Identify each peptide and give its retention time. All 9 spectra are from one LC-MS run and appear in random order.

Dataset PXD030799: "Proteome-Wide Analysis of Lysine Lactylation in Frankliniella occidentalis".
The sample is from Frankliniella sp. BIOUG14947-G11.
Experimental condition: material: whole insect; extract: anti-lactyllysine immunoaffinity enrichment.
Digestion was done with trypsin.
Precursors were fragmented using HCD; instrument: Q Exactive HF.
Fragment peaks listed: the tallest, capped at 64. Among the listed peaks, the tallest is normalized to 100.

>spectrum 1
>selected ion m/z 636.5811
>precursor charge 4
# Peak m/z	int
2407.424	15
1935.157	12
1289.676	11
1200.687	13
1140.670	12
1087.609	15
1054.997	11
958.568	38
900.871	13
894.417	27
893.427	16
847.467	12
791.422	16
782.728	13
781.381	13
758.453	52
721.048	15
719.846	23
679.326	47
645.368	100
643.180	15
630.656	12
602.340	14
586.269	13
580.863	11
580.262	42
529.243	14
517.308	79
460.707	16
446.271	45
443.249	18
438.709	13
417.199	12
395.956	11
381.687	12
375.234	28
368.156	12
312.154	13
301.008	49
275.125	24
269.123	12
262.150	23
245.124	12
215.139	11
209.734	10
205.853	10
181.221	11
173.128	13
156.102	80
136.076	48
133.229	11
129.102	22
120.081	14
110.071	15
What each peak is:
y2 +SR: 262.150
y3 +I: 375.234
y4 +A: 446.271
y5 +A: 517.308
y6 +Q: 645.368
y7 +L: 758.453
y8 +K(lac): 958.568
y9 +E: 1087.609
y10 +L: 1200.687
b2 +HH: 275.125
b4 +AA: 417.199
b5 +Y: 580.262
b6 +V: 679.326
b8 +TN: 894.417
b9 2+ +Y: 529.243
b10 2+ +N: 586.269
b15 2+: 893.427
y2-NH3: 245.124
b7-H2O 2+: 381.687
b8-H2O 2+: 438.709
b13-H2O 2+: 719.846
int TL: 215.139
int LEK(lac): 443.249
imm(H): 110.071
imm(Y): 136.076
Matches:
- HHAAYVTNYNATLEK(lac)LQAAISR: 90%
Recorded at 56.8 min

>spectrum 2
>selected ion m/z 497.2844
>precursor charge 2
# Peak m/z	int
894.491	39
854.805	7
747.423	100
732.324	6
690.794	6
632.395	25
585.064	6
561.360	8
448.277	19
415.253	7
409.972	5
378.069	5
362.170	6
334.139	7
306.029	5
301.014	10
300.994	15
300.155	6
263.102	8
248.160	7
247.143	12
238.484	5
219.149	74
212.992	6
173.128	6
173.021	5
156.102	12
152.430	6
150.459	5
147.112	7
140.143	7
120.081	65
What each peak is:
y1 +K: 147.112
y2 +T: 248.160
y3 +K(lac): 448.277
y4 +L: 561.360
y5 +A: 632.395
y6 +D: 747.423
y7 +F: 894.491
b2 +VF: 247.143
b3 +D: 362.170
a2: 219.149
int FD: 263.102
int DAL: 300.155
int FDA: 334.139
int LK(lac)T: 415.253
imm(F): 120.081
Matches:
- VFDALK(lac)TK: 90%
Recorded at 37.7 min

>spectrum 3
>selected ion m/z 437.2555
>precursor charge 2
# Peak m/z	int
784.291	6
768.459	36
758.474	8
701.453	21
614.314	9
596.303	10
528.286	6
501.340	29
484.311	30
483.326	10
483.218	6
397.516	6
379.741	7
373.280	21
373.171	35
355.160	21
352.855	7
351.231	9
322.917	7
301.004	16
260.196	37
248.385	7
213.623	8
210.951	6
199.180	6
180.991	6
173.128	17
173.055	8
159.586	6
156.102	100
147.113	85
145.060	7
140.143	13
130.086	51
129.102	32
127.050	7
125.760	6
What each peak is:
y1 +K: 147.113
y2 +L: 260.196
y3 +L: 373.280
y4 +Q: 501.340
y5 +K(lac): 701.453
y5 2+: 351.231
y6 +G: 758.474
y6 2+: 379.741
b2 +DG: 173.055
b3 +K(lac): 373.171
b5 +QL: 614.314
y1-H2O: 129.102
y1-NH3: 130.086
y4-H2O: 483.326
y4-NH3: 484.311
b3-H2O: 355.160
b4-H2O: 483.218
b5-H2O: 596.303
a2: 145.060
Matches:
- DGK(lac)QLLK: 90%
Recorded at 31.4 min

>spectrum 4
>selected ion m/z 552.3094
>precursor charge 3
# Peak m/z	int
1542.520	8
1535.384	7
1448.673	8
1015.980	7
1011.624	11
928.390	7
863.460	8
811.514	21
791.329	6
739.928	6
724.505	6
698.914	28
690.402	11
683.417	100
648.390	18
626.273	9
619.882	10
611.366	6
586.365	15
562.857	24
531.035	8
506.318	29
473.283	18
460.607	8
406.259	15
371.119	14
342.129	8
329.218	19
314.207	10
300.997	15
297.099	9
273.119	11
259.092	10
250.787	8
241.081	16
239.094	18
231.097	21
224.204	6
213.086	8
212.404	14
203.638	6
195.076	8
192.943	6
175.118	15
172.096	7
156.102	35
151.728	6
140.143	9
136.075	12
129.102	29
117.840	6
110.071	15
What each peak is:
y1 +R: 175.118
y4 +QGL: 473.283
y5 +L: 586.365
y6 +P: 683.417
y7 +K: 811.514
y7 2+: 406.259
y8 +K(lac): 1011.624
y8 2+: 506.318
y9 2+ +L: 562.857
y10 2+ +N: 619.882
y11 2+ +G: 648.390
y12 2+ +T: 698.914
b2 +EE: 259.092
y10-NH3 2+: 611.366
y12-NH3 2+: 690.402
b2-H2O: 241.081
b3-H2O: 342.129
b6-H2O: 626.273
a2: 231.097
int TGN: 273.119
int LK(lac): 314.207
int K(lac)K: 329.218
Matches:
- EETGNLK(lac)KPLQGLR: 90%
Recorded at 37.1 min

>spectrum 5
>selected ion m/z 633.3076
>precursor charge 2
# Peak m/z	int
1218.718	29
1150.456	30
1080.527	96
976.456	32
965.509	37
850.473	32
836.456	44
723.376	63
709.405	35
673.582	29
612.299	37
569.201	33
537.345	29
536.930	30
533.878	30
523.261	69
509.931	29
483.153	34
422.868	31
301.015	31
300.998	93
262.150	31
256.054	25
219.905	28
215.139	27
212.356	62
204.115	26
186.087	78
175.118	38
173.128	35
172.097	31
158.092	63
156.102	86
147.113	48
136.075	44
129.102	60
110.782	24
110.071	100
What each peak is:
y1 +R: 175.118
y2 +S: 262.150
y4 +NF: 523.261
y5 +K(lac): 723.376
y6 +L: 836.456
y7 +E: 965.509
y8 +D: 1080.527
b2 +NA: 186.087
a2: 158.092
Matches:
- NADELK(lac)NFSR: 90%
Recorded at 37.1 min

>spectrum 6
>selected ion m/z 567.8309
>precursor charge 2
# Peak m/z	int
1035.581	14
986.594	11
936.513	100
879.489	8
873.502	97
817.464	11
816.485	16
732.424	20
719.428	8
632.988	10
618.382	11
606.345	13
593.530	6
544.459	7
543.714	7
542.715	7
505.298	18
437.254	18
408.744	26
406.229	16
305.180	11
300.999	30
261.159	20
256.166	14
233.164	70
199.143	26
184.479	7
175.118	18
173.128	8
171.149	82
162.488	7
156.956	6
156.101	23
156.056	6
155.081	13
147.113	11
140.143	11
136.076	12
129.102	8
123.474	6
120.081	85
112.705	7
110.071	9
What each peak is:
y1 +K: 147.113
y3 +TG: 305.180
y4 +K(lac): 505.298
y5 +I: 618.382
y6 +N: 732.424
y7 +F: 879.489
y8 +G: 936.513
y9 +V: 1035.581
b2 +VV: 199.143
b3 +G: 256.166
y1-H2O: 129.102
a2: 171.149
imm(F): 120.081
Matches:
- VVGFNIK(lac)TGK: 90%
Recorded at 41.5 min

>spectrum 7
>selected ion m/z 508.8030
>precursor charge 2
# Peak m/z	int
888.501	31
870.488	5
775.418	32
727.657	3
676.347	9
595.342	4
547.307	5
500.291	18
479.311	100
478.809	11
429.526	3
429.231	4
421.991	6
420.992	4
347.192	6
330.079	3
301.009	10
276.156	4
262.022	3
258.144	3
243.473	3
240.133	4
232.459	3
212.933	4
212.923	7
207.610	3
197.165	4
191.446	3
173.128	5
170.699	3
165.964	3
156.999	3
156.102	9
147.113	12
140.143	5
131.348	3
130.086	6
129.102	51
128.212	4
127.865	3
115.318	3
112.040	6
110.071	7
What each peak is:
y1 +K: 147.113
y2 +E: 276.156
y3 +A: 347.192
y4 +K(lac): 547.307
y5 +E: 676.347
y6 +V: 775.418
y7 +L: 888.501
b7: 870.488
y1-H2O: 129.102
y1-NH3: 130.086
y2-H2O: 258.144
parent-NH3 2+: 500.291
int VEK(lac): 429.231
Matches:
- KLVEK(lac)AEK: 90%
Recorded at 13.8 min

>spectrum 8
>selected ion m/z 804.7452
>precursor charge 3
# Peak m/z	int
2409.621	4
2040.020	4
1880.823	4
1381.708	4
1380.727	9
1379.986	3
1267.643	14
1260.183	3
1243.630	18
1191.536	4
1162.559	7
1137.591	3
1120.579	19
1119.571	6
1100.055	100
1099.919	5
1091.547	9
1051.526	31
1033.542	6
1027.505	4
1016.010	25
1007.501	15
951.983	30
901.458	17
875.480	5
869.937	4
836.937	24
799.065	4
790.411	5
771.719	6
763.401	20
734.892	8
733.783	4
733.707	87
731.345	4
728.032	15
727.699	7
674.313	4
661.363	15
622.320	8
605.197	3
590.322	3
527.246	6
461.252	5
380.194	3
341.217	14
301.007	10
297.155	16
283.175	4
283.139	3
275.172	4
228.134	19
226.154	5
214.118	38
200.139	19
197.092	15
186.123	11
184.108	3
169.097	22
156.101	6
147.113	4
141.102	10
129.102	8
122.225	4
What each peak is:
y1 +K: 147.113
y2 +Q: 275.172
y3 +W: 461.252
y4 +K(lac): 661.363
y5 +E: 790.411
y9: 1243.630
y9 2+: 622.320
y11 2+ +PK: 734.892
y12 2+ +G: 763.401
y13 2+ +F: 836.937
y14 2+ +E: 901.458
y15 2+ +T: 951.983
y16 2+ +Q: 1016.010
y17 2+ +A: 1051.526
y18 2+ +P: 1100.055
y18 3+: 733.707
y19 3+ +N: 771.719
b2 +VN: 214.118
y1-H2O: 129.102
y16-NH3 2+: 1007.501
y18-NH3 2+: 1091.547
b2-NH3: 197.092
a2: 186.123
a3: 283.175
parent-NH3 3+: 799.065
int PA-CO: 141.102
int PA: 169.097
int NL-CO: 200.139
int PK: 226.154
int NL: 228.134
int NPA: 283.139
int PAQ: 297.155
int PAQTE: 527.246
int PAQTEF: 674.313
Matches:
- VNPAQTEFGPKPENLEK(lac)WQK: 90%
Recorded at 45.2 min

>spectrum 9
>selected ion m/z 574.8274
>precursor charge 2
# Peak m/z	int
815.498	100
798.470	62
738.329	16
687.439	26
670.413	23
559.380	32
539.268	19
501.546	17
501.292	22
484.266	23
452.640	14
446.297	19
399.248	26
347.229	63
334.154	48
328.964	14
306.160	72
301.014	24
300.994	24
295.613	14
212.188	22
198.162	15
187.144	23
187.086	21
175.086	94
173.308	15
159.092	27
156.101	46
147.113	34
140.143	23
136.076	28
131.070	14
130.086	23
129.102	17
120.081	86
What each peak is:
y1 +K: 147.113
y2 +K(lac): 347.229
y3 +V: 446.297
y4 +L: 559.380
y5 +Q: 687.439
y6 +Q: 815.498
y7 2+ +W: 501.292
b2 +FW: 334.154
y1-H2O: 129.102
y1-NH3: 130.086
y5-NH3: 670.413
y6-NH3: 798.470
a2: 306.160
imm(F): 120.081
imm(W): 159.092
Matches:
- FWQQLVK(lac)K: 90%
Recorded at 45.6 min